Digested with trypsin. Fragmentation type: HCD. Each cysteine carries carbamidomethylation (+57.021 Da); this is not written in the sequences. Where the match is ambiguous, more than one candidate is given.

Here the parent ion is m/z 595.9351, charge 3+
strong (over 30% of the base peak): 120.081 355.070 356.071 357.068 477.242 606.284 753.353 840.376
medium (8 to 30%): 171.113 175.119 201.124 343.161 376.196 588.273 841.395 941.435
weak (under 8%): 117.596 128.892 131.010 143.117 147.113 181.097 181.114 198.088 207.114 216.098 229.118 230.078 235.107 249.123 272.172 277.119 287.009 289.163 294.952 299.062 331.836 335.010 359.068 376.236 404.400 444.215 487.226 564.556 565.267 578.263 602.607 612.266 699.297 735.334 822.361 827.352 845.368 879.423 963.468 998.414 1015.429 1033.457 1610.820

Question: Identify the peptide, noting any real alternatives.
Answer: {"LGGDEGTSQTSFETSNR": "99%"}

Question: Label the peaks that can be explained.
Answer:
- 477.242: y4
- 606.284: y5
- 753.353: y6
- 120.081: immonium F
- 840.376: y7
- 376.196: y3
- 171.113: b2
- 588.273: y5-H2O
- 941.435: y8
- 343.161: b4
- 175.119: y1
- 207.114: internal SF-CO
- 277.119: internal FE
- 845.368: b9
- 827.352: b9-H2O
- 612.266: b7-H2O
- 1015.429: b11-H2O
- 1033.457: b11
- 699.297: b8-H2O
- 198.088: internal SQ-H2O
- 735.334: y6-H2O
- 216.098: internal SQ
- 230.078: internal GGD
- 289.163: y2
- 235.107: internal SF
- 249.123: internal FE-CO
- 143.117: a2

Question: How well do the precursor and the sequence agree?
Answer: Theoretical m/z 595.9344; mass error +1.2 ppm.